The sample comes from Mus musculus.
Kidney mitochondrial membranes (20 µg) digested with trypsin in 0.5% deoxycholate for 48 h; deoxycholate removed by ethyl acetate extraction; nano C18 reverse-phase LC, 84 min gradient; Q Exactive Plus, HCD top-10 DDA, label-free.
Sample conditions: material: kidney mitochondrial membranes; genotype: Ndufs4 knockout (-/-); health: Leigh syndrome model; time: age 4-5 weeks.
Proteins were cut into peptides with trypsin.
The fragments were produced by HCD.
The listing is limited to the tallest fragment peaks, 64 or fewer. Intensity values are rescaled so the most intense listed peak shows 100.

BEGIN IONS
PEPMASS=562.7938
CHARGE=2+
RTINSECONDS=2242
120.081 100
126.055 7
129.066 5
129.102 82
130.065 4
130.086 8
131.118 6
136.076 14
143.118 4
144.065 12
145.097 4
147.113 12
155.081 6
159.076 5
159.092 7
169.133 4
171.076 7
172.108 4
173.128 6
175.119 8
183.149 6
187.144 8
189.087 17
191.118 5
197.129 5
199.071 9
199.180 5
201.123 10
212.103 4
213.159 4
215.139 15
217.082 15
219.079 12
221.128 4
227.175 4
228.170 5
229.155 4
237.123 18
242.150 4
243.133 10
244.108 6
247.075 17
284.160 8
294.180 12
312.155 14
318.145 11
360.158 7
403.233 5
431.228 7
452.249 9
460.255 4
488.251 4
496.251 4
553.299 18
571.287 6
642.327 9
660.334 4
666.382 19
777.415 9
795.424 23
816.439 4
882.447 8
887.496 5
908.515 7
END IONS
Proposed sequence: DTIEITGTFK
Posterior probability: 99%
Runners-up: none close
Mods: none
Intensity explained: 51%
Bonds covered: 7 of 9
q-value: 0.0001
Source protein: Long-chain fatty acid transport protein 2 (Slc27a2, O35488)
Position in protein: 563-572
Protein's organism: Mus musculus
Peak labels: 120.081 = imm. F; 129.102 = y1-H2O; 130.086 = y1-NH3; 147.113 = y1; 189.087 = a2; 199.071 = b2-H2O; 217.082 = b2; 294.180 = y2; 312.155 = b3-H2O; 452.249 = y4; 553.299 = y5; 666.382 = y6; 777.415 = y7-H2O; 795.424 = y7; 908.515 = y8